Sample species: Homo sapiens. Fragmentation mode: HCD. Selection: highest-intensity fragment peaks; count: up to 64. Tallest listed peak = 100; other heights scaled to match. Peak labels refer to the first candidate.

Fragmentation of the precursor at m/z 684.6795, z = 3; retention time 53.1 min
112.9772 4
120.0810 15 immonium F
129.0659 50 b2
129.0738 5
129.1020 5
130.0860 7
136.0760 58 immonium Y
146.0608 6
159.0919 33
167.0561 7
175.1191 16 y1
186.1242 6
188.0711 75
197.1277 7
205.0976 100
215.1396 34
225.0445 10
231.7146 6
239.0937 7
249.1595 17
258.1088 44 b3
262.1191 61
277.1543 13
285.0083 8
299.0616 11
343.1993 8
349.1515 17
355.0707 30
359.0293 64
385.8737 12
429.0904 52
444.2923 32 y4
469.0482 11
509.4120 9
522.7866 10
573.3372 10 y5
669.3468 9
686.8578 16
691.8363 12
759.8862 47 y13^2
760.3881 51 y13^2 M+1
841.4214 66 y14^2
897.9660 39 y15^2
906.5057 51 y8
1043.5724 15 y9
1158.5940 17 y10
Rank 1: GAELYFNVDHGYLEGLVR (confidence 99%)
Theoretical neutral mass: 2051.0112 Da; Mass error: +2.6 ppm; Explained intensity: 43%; Residues the ladder does not order: G1-A2, F6-V8, G11-L13, G15-V17